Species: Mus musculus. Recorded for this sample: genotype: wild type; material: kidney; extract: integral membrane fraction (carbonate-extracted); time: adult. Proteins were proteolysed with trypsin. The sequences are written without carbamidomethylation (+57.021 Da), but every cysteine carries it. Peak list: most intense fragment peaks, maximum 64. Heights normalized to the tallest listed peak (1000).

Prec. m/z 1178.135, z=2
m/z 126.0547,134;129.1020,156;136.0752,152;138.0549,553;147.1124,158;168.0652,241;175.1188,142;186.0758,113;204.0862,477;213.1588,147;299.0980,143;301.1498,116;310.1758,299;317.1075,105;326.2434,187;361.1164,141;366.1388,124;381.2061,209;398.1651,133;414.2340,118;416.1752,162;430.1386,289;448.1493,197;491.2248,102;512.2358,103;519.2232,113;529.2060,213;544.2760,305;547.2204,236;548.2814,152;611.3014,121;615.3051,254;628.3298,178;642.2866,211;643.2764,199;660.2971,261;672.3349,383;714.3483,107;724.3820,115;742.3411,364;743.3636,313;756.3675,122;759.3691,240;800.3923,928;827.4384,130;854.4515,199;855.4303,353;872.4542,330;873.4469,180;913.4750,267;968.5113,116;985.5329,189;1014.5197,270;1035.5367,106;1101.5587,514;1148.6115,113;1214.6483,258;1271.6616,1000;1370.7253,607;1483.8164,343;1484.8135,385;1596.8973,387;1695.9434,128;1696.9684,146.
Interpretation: MDNSVLVLIVGLSTIGAGAYAYK (0.99)
Calculated monoisotopic mass: 2354.2556 Da
Bonds covered: 19 of 22
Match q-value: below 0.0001
Taxon: Mus musculus
Stretches of unproven order: M1-N3, Y20-A21
Marked peaks:
m/z 126.0547,134 ?;129.1020,156 y1-H2O;136.0752,152 Imm-Y;138.0549,553 ?;147.1124,158 y1;168.0652,241 ?;175.1188,142 ?;186.0758,113 ?;204.0862,477 ?;213.1588,147 internal VL;299.0980,143 internal DNS-H2O;301.1498,116 internal NSV;310.1758,299 y2;317.1075,105 internal DNS;326.2434,187 internal LVL;361.1164,141 b3;366.1388,124 ?;381.2061,209 ?;398.1651,133 ?;414.2340,118 internal NSVL;416.1752,162 internal DNSV;430.1386,289 b4-H2O;448.1493,197 b4;491.2248,102 ?;512.2358,103 ?;519.2232,113 a5;529.2060,213 b5-H2O;544.2760,305 y4;547.2204,236 b5;548.2814,152 ?;611.3014,121 ?;615.3051,254 y5;628.3298,178 ?;642.2866,211 b6-H2O;643.2764,199 b6-NH3;660.2971,261 b6;672.3349,383 y6;714.3483,107 ?;724.3820,115 ?;742.3411,364 b7-NH3;743.3636,313 y7;756.3675,122 ?;759.3691,240 b7;800.3923,928 y8;827.4384,130 ?;854.4515,199 b8-H2O;855.4303,353 b8-NH3;872.4542,330 b8;873.4469,180 ?;913.4750,267 y9;968.5113,116 b9-NH3;985.5329,189 b9;1014.5197,270 y10;1035.5367,106 ?;1101.5587,514 y11;1148.6115,113 ?;1214.6483,258 y12;1271.6616,1000 y13;1370.7253,607 y14;1483.8164,343 y15;1484.8135,385 y15 M+1;1596.8973,387 y16;1695.9434,128 y17;1696.9684,146 ?.